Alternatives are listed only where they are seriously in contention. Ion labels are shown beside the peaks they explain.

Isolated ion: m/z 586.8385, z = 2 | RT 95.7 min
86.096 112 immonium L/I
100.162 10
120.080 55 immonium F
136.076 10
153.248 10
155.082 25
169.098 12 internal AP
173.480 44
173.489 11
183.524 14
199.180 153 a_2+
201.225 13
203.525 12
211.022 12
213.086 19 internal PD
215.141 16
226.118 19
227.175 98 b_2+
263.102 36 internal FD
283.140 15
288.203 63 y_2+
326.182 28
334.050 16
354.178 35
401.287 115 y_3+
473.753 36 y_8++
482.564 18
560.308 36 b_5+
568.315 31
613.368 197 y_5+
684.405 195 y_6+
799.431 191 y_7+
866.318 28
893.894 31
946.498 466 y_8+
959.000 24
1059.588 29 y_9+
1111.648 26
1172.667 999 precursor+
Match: LLFDAPDLRL
Confidence: firm
Mods: none | Chemical formula: C55H89N13O15 | Calculated mass: 1171.6601 Da | Mass error: +2.0 ppm | Cleavages seen: 7 of 9 | Measured neutral mass: 1171.662 Da | Order not fixed by the main ion series: P6-D7, R9-L10

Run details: Sample origin: Homo sapiens. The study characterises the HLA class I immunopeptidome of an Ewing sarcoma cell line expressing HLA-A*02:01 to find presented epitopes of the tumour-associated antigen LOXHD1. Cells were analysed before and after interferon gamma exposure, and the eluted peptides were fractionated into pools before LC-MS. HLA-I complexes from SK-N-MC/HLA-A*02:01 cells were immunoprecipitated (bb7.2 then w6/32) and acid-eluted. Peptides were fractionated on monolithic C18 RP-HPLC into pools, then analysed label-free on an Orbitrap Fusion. Experimental condition: run type: fraction series; strain: SK-N-MC expressing HLA-A*02:01; material: cells; health: Ewing sarcoma; treatment: untreated; extract: HLA class I peptides (bb7.2 immunoprecipitation); fraction: 1. Enzyme field: none; sample not digested. Instrument | Orbitrap Fusion.